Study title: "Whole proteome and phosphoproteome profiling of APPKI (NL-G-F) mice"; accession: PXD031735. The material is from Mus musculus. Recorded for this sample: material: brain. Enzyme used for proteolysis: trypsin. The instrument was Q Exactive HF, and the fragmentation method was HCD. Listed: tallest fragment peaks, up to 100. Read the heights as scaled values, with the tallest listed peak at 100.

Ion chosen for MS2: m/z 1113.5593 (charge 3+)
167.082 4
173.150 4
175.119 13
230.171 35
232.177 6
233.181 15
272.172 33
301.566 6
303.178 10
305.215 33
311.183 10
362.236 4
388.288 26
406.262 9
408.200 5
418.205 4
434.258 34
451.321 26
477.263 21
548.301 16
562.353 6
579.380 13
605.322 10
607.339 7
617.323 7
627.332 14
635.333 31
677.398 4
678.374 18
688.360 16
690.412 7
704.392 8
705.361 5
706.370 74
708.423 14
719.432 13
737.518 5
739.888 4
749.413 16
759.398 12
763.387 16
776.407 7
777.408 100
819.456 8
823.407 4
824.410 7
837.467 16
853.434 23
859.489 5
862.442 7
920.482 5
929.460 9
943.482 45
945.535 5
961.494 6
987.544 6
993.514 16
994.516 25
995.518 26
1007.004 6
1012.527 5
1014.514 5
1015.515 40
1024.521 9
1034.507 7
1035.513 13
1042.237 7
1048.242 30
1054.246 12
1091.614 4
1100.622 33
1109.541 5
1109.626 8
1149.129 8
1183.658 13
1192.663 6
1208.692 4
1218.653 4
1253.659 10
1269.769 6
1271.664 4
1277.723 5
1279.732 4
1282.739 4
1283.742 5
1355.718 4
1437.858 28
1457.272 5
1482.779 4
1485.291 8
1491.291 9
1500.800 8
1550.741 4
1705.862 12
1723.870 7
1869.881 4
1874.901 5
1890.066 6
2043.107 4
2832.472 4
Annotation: tag ion 305.215; internal PGR 311.183; a1 406.262; b1 434.258; y1 451.321; b2 548.301; y2-NH3 562.353; y2 579.380; a3 607.339; b3-H2O 617.323; b10-H3PO4++ 627.332; b3 635.333; a4 678.374; b4-H2O 688.360; y3-H2O 690.412; b4 706.370; y3 708.423; y7++ 719.432; b12-H3PO4++ 739.888; a5 749.413; b5-H2O 759.398; b5 777.408; y4-H2O 819.456; y4 837.467; internal PAK(+304.21)EE 859.489; b7-H3PO4 943.482; y12-H3PO4++ 945.535; internal PAK(+304.21)EEQ 987.544; y12++ 994.516; y15-H3PO4++ 1100.622; b10-H3PO4 1253.659; y5 1269.769; y7 1437.858; y12-H3PO4 1890.066
Leading candidate: (+304.21)-ENSAAPS(+79.97)PGRPQSAS(+79.97)PAK(+304.21)EEQK(+304.21)
Chance of being right: 80%
Other candidates: (+304.21)-ENSAAPS(+79.97)PGRPQS(+79.97)ASPAK(+304.21)EEQK(+304.21) (15%)
The fragments leave the site open.
Organism: Mus musculus; Precursor neutral mass: 3337.656 Da